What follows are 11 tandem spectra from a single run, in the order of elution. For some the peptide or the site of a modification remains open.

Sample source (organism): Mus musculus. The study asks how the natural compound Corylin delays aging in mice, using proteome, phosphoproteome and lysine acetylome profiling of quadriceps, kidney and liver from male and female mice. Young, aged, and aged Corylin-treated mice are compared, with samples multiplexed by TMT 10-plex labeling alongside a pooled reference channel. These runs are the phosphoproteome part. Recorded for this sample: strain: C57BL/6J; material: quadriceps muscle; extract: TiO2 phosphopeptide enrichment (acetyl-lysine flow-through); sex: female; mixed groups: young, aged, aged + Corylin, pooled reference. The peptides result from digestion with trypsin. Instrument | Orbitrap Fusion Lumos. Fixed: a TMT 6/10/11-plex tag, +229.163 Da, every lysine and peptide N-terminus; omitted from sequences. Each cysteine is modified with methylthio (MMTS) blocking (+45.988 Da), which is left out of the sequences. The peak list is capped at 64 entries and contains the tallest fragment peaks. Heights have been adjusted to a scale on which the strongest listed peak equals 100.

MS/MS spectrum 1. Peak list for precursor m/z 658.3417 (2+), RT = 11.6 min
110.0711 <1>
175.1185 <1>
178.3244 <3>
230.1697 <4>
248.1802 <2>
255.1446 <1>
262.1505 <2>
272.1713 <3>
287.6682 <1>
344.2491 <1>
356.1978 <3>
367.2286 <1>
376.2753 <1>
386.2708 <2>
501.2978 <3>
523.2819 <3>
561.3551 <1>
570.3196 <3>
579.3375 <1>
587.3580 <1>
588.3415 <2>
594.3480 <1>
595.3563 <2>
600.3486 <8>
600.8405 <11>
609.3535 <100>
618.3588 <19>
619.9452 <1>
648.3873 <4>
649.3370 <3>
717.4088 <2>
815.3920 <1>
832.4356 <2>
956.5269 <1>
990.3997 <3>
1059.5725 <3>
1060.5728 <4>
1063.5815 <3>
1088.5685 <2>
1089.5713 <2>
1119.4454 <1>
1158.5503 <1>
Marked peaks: 376.2753 = y1 | 561.3551 = y4 | 648.3873 = y5 | 815.3920 = y6 | 386.2708 = b1 | 501.2978 = b2 | 717.4088 = y6-H3PO4 | 832.4356 = y7-H3PO4 | 570.3196 = b3-H3PO4 | 609.3535 = p-H3PO4++ | 649.3370 = p-H2O++ | 230.1697 = cleaved tag
Assignment: RDS[Phospho]SGGAK (almost certain)
Formula: C45[13C]8H93N14[15N]2O20P | Theoretical neutral mass: 1314.6699 Da | Matched intensity: 59% | Taxon: Mus musculus | Neutral mass: 1314.669 Da

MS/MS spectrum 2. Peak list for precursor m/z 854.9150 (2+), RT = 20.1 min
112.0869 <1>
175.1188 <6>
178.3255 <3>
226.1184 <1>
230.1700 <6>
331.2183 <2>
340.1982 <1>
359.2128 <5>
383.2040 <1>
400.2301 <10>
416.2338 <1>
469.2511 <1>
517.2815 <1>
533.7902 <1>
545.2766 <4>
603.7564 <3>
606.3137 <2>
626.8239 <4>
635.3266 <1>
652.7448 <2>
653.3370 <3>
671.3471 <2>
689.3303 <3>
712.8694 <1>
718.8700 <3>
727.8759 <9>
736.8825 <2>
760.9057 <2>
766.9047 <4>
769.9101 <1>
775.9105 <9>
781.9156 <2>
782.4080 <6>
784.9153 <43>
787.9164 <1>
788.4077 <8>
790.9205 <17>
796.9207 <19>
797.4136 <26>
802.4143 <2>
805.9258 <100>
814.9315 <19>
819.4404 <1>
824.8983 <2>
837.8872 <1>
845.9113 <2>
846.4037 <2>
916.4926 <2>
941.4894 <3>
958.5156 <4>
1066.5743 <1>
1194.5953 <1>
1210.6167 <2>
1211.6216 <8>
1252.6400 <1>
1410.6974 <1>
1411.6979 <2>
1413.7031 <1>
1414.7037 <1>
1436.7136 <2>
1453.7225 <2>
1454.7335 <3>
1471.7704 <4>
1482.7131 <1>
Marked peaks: 175.1188 = y1 | 400.2301 = y3 | 359.2128 = b1 | 416.2338 = b2 | 545.2766 = b3 | 689.3303 = b5 | 802.4143 = b6 | 958.5156 = b7 | 383.2040 = y3-NH3 | 469.2511 = y4-H3PO4 | 653.3370 = y6-H3PO4 | 1066.5743 = y10-H3PO4 | 533.7902 = y10-H3PO4++ | 1252.6400 = y12-H3PO4 | 626.8239 = y12-H3PO4++ | 941.4894 = b7-NH3 | 1211.6216 = b10-H3PO4 | 606.3137 = b10-H3PO4++ | 718.8700 = b12-H3PO4++ | 331.2183 = a1 | 517.2815 = a3 | 805.9258 = p-H3PO4++ | 845.9113 = p-H2O++ | 846.4037 = p-NH3++ | 226.1184 = internal PQ | 112.0869 = imm(R-NH3) | 230.1700 = cleaved tag
Assignment: EGEGSLRPSS[Phospho]PQR (highly likely)
Formula: C64[13C]4H115N21[15N]O27P | Theoretical neutral mass: 1707.8144 Da | Matched intensity: 46% | Taxon: Mus musculus | Neutral mass: 1707.815 Da

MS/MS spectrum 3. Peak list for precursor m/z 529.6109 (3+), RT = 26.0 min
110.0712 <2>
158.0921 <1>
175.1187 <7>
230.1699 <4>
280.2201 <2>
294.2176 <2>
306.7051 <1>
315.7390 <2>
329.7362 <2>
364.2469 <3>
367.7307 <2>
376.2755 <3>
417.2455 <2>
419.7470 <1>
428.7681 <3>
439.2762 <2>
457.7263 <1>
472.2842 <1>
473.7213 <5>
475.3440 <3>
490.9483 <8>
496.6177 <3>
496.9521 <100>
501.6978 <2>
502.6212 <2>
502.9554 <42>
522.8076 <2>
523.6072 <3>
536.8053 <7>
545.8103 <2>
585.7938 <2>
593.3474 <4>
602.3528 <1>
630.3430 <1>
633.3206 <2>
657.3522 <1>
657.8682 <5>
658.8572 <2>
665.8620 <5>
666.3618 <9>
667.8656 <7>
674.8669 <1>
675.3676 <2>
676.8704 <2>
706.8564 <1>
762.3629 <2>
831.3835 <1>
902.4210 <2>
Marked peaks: 175.1187 = y1 | 417.2455 = y3 | 633.3206 = y5 | 762.3629 = y6 | 294.2176 = b1++ | 329.7362 = b2++ | 585.7938 = b6++ | 706.8564 = b8++ | 158.0921 = y1-NH3 | 831.3835 = y7-H3PO4 | 902.4210 = y8-H3PO4 | 364.2469 = b3-H3PO4++ | 428.7681 = b4-H3PO4++ | 472.2842 = b5-H3PO4++ | 536.8053 = b6-H3PO4++ | 593.3474 = b7-H3PO4++ | 657.8682 = b8-H3PO4++ | 496.9521 = p-H3PO4+++ | 523.6072 = p-H2O+++ | 230.1699 = cleaved tag
Assignment: KAS[Phospho]ESELER (almost certain)
Formula: C58[13C]8H114N15[15N]2O25P | Theoretical neutral mass: 1585.8118 Da | Matched intensity: 57% | Taxon: Mus musculus | Neutral mass: 1585.811 Da

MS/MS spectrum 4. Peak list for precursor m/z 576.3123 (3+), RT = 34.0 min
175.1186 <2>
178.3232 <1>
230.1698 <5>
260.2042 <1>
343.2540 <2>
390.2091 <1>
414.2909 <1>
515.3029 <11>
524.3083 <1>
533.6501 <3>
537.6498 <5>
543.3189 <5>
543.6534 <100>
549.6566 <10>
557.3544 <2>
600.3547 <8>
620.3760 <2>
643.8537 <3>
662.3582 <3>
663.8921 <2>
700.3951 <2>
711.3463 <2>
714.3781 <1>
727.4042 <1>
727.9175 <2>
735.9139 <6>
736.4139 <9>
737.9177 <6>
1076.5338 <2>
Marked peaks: 175.1186 = y1 | 390.2091 = y3 | 343.2540 = b1 | 414.2909 = b2 | 600.3547 = b4 | 557.3544 = b7++ | 515.3029 = y8-H3PO4++ | 643.8537 = y11-H3PO4++ | 620.3760 = b9-H3PO4++ | 663.8921 = b10-H3PO4++ | 727.9175 = b11-H3PO4++ | 543.6534 = p-H3PO4+++ | 230.1698 = cleaved tag
Assignment: LAADVGKGS[Phospho]SQR (almost certain)
Formula: C64[13C]8H126N19[15N]2O25P | Theoretical neutral mass: 1725.9180 Da | Matched intensity: 71% | Taxon: Mus musculus | Neutral mass: 1725.915 Da

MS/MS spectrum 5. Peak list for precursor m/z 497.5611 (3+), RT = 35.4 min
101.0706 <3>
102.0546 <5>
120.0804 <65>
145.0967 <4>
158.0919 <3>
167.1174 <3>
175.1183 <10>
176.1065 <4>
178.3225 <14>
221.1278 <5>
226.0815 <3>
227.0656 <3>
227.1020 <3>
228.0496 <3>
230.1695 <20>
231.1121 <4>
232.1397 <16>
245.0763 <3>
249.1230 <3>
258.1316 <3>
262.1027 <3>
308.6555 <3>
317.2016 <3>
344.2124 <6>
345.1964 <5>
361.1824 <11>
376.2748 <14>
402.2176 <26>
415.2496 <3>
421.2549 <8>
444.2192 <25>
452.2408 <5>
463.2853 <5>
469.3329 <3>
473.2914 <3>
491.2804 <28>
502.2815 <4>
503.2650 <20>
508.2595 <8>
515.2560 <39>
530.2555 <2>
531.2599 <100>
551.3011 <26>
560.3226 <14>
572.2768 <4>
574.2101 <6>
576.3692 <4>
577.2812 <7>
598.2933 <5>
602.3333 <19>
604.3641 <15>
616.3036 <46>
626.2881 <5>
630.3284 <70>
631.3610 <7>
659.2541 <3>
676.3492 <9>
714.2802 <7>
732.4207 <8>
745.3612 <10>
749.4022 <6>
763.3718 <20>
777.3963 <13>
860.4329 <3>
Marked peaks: 175.1183 = y1 | 232.1397 = y2 | 361.1824 = y3 | 714.2802 = y6 | 402.2176 = b2 | 531.2599 = b3 | 630.3284 = b4 | 777.3963 = b5 | 158.0919 = y1-NH3 | 444.2192 = y4-H3PO4 | 515.2560 = y5-H3PO4 | 258.1316 = y5-H3PO4++ | 616.3036 = y6-H3PO4 | 308.6555 = y6-H3PO4++ | 763.3718 = y7-H3PO4 | 860.4329 = b6-H2O | 503.2650 = a3 | 602.3333 = a4 | 749.4022 = a5 | 221.1278 = internal FT-CO | 227.0656 = internal DE-H2O | 231.1121 = internal FT-H2O | 245.0763 = internal DE | 249.1230 = internal FT | 102.0546 = imm(E) | 120.0804 = imm(F) | 230.1695 = cleaved tag
Assignment: GDEVFTAT[Phospho]EGR (almost certain)
Formula: C57[13C]4H97N15[15N]O25P | Theoretical neutral mass: 1489.6653 Da | Matched intensity: 68% | Taxon: Mus musculus | Neutral mass: 1489.661 Da

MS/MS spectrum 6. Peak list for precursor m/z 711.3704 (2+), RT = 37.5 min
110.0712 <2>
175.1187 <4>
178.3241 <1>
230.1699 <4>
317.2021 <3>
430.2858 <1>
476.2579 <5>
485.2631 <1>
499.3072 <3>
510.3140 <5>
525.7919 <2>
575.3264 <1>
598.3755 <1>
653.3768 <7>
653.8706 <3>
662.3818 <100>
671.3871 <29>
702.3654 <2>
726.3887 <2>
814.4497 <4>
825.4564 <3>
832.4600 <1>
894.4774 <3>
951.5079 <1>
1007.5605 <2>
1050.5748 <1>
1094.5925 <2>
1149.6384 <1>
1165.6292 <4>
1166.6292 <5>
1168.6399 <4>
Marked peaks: 175.1187 = y1 | 510.3140 = y4 | 726.3887 = y6 | 825.4564 = y7 | 317.2021 = b1 | 430.2858 = b2 | 894.4774 = y8-H3PO4 | 1007.5605 = y9-H3PO4 | 499.3072 = b3-H3PO4 | 598.3755 = b4-H3PO4 | 814.4497 = b6-H3PO4 | 951.5079 = b7-H3PO4 | 476.2579 = b7-H3PO4++ | 1050.5748 = b8-H3PO4 | 525.7919 = b8-H3PO4++ | 1149.6384 = b9-H3PO4 | 575.3264 = b9-H3PO4++ | 662.3818 = p-H3PO4++ | 702.3654 = p-H2O++ | 110.0712 = imm(H) | 230.1699 = cleaved tag
Assignment: SIS[Phospho]VSEHVVR (almost certain)
Formula: C55[13C]4H102N16[15N]O21P | Theoretical neutral mass: 1420.7278 Da | Matched intensity: 72% | Taxon: Mus musculus | Neutral mass: 1420.726 Da

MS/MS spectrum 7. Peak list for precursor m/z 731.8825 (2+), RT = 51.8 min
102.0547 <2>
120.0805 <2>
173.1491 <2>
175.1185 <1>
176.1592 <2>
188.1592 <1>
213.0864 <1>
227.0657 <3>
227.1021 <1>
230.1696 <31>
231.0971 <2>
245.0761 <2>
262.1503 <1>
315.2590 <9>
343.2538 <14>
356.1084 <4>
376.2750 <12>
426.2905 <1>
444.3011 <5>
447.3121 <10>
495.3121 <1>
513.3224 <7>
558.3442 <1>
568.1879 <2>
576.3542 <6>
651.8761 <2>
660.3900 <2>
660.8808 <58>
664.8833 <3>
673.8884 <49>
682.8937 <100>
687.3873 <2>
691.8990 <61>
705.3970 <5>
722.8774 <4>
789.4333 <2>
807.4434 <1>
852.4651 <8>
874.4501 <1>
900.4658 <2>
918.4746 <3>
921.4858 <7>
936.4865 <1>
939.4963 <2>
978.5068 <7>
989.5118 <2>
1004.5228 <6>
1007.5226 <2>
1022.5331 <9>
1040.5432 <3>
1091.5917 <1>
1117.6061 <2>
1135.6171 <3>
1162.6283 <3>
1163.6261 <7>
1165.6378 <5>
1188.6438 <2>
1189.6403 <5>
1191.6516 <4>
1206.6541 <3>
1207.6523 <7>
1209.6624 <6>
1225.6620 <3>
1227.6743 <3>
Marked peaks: 376.2750 = y1 | 447.3121 = y2 | 576.3542 = y3 | 705.3970 = y4 | 852.4651 = y5 | 343.2538 = b1 | 444.3011 = b2 | 558.3442 = y3-H2O | 687.3873 = y4-H2O | 921.4858 = y6-H3PO4 | 1022.5331 = y7-H3PO4 | 426.2905 = b2-H2O | 513.3224 = b3-H3PO4 | 660.3900 = b4-H3PO4 | 789.4333 = b5-H3PO4 | 918.4746 = b6-H3PO4 | 989.5118 = b7-H3PO4 | 315.2590 = a1 | 682.8937 = p-H3PO4++ | 722.8774 = p-H2O++ | 102.0547 = imm(E) | 120.0805 = imm(F) | 230.1696 = cleaved tag
Assignment: ITS[Phospho]FEEAK (highly likely)
Formula: C57[13C]8H106N11[15N]2O22P | Theoretical neutral mass: 1461.7522 Da | Matched intensity: 47% | Taxon: Mus musculus | Neutral mass: 1461.750 Da

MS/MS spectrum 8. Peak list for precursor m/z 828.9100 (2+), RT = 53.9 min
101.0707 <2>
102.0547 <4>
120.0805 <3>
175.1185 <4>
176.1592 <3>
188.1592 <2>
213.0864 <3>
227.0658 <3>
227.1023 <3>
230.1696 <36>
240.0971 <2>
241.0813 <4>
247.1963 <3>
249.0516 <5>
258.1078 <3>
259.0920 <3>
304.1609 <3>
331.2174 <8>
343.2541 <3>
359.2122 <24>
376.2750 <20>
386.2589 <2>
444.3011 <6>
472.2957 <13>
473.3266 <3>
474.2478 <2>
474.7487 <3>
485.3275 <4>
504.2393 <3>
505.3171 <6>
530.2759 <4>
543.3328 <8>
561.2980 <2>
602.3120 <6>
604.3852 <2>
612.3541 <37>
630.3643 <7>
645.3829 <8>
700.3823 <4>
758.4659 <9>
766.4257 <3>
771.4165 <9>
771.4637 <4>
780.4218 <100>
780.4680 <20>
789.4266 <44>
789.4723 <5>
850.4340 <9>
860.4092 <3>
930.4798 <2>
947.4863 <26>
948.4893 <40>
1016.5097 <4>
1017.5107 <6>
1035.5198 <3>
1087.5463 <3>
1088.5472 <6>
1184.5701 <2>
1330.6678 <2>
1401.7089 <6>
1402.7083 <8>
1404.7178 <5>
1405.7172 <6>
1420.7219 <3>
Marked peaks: 376.2750 = y1 | 505.3171 = y2 | 604.3852 = y3 | 850.4340 = y5 | 947.4863 = y6 | 474.2478 = y6++ | 359.2122 = b1 | 472.2957 = b2 | 543.3328 = b3 | 1016.5097 = y7-H3PO4 | 1087.5463 = y8-H3PO4 | 612.3541 = b4-H3PO4 | 331.2174 = a1 | 444.3011 = a2 | 102.0547 = imm(E) | 230.1696 = cleaved tag
Assignment: EIAS[Phospho]PPCVEK (almost certain)
Formula: C63[13C]8H120N13[15N]2O23PS2 | Theoretical neutral mass: 1655.8070 Da | Matched intensity: 35% | Taxon: Mus musculus | Neutral mass: 1655.805 Da

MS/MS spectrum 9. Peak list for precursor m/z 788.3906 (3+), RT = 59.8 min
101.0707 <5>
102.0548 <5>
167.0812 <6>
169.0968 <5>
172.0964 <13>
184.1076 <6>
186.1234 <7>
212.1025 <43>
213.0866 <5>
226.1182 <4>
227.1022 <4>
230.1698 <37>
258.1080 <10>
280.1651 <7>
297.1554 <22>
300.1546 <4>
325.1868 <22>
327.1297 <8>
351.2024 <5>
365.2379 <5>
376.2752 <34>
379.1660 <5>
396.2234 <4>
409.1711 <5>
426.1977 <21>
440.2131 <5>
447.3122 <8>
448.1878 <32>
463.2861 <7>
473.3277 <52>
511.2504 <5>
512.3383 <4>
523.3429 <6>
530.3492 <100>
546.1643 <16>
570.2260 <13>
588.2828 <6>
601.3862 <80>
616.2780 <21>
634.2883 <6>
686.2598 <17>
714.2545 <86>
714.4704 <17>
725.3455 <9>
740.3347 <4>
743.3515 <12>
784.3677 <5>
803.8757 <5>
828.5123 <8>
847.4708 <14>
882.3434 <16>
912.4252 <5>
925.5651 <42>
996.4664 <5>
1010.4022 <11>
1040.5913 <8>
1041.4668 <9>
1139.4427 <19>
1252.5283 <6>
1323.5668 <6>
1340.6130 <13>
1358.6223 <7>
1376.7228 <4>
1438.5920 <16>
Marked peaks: 376.2752 = y1 | 473.3277 = y2 | 530.3492 = y3 | 601.3862 = y4 | 714.4704 = y5 | 828.5123 = y6 | 925.5651 = y7 | 463.2861 = y7++ | 1040.5913 = y8 | 379.1660 = b1 | 546.1643 = b2 | 714.2545 = b4 | 882.3434 = b6 | 1010.4022 = b7 | 1139.4427 = b8 | 1252.5283 = b9 | 1323.5668 = b10 | 1438.5920 = b11 | 512.3383 = y3-H2O | 448.1878 = b2-H3PO4 | 616.2780 = b4-H3PO4 | 784.3677 = b6-H3PO4 | 912.4252 = b7-H3PO4 | 1041.4668 = b8-H3PO4 | 1340.6130 = b11-H3PO4 | 686.2598 = a4 | 169.0968 = internal PA | 184.1076 = internal PN-CO | 212.1025 = internal PN | 213.0866 = internal DP | 226.1182 = internal AGP | 258.1080 = internal QE | 297.1554 = internal PAQ | 300.1546 = internal LAD | 325.1868 = internal PNL | 327.1297 = internal DPN | 396.2234 = internal PNLA | 426.1977 = internal PAQE | 440.2131 = internal DPNL | 101.0707 = imm(Q) | 102.0548 = imm(E) | 230.1698 = cleaved tag
Assignment: CS[Phospho]PAPAQELADPNLAGPK (almost certain)
Formula: C93[13C]8H166N23[15N]2O33PS2 | Theoretical neutral mass: 2362.1468 Da | Matched intensity: 84% | Taxon: Mus musculus | Neutral mass: 2362.150 Da

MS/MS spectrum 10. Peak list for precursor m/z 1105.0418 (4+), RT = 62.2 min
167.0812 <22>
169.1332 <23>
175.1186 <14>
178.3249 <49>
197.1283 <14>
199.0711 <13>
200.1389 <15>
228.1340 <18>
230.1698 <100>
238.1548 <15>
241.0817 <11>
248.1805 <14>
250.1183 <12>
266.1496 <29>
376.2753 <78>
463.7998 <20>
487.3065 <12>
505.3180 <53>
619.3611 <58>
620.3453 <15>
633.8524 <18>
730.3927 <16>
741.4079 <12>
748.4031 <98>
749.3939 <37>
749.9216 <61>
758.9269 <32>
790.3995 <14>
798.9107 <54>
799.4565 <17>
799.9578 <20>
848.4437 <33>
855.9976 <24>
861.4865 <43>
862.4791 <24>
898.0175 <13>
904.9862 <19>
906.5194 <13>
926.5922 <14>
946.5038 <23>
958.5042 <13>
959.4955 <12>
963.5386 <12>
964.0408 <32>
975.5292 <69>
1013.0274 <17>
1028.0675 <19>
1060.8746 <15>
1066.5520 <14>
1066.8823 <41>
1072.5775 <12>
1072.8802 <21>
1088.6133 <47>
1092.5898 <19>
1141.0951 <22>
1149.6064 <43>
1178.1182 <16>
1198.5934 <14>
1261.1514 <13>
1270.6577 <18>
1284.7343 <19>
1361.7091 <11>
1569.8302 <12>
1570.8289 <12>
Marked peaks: 376.2753 = y1 | 505.3180 = y2 | 619.3611 = y3 | 748.4031 = y4 | 861.4865 = y5 | 975.5292 = y6 | 1088.6133 = y7 | 1284.7343 = y9 | 633.8524 = b6++ | 798.9107 = b9++ | 848.4437 = b10++ | 904.9862 = b11++ | 1198.5934 = b16++ | 487.3065 = y2-H2O | 730.3927 = y4-H2O | 958.5042 = y6-NH3 | 1569.8302 = y12-H3PO4 | 926.5922 = b4-H3PO4 | 463.7998 = b4-H3PO4++ | 749.9216 = b9-H3PO4++ | 790.3995 = b9-NH3++ | 799.4565 = b10-H3PO4++ | 855.9976 = b11-H3PO4++ | 906.5194 = b12-H3PO4++ | 946.5038 = b12-H2O++ | 963.5386 = b13-H3PO4++ | 1149.6064 = b16-H3PO4++ | 1178.1182 = b17-H3PO4++ | 169.1332 = internal PV-CO | 197.1283 = internal PV | 200.1389 = internal LN-CO | 228.1340 = internal LN | 230.1698 = cleaved tag | 799.9578 = b10-H3PO4++ iso1 | 1570.8289 = y12-H3PO4 iso1
Assignment: KRNS[Phospho]LESQDVLTNQEDGPSISES[Phospho]PVLNIENEK (more likely than not); or KRNS[Phospho]LESQDVLTNQEDGPSIS[Phospho]ESPVLNIENEK (less likely); or KRNS[Phospho]LESQDVLTNQEDGPS[Phospho]ISESPVLNIENEK (less likely)
These differ only in where the modification sits.
Taxon: Mus musculus | Neutral mass: 4416.138 Da

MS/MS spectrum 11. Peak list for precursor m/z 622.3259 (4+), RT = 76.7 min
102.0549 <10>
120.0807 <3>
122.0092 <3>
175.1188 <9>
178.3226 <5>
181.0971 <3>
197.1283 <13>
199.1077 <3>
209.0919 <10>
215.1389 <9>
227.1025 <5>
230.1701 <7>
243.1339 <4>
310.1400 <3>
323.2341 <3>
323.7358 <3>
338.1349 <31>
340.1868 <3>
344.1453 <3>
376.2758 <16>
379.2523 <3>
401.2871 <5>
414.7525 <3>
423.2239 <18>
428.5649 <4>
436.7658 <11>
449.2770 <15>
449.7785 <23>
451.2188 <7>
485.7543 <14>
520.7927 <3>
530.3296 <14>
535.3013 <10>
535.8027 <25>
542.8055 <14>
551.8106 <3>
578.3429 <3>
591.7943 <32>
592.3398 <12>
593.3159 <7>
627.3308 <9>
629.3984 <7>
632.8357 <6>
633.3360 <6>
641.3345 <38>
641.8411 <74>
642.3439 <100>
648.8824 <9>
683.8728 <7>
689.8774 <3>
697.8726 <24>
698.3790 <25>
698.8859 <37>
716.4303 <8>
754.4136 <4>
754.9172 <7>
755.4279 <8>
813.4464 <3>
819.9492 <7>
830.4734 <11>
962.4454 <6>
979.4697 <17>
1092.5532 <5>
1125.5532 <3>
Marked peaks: 175.1188 = y1 | 401.2871 = y3 | 530.3296 = y4 | 629.3984 = y5 | 716.4303 = y6 | 830.4734 = y7 | 979.4697 = y8 | 1092.5532 = y9 | 485.7543 = b4++ | 591.7943 = b6++ | 641.3345 = b7++ | 697.8726 = b8++ | 754.4136 = b9++ | 813.4464 = y7-NH3 | 962.4454 = y8-NH3 | 379.2523 = b3-H3PO4++ | 436.7658 = b4-H3PO4++ | 542.8055 = b6-H3PO4++ | 592.3398 = b7-H3PO4++ | 648.8824 = b8-H3PO4++ | 102.0549 = imm(E) | 230.1701 = cleaved tag | 698.3790 = b8++ iso1 | 698.8859 = b8++ iso2 | 754.9172 = b9++ iso1
Assignment: KTS[Phospho]DPDVILCNSVELIR (more likely than not); or KT[Phospho]SDPDVILCNSVELIR (less likely)
These differ only in where the modification sits.
Taxon: Mus musculus | Neutral mass: 2485.274 Da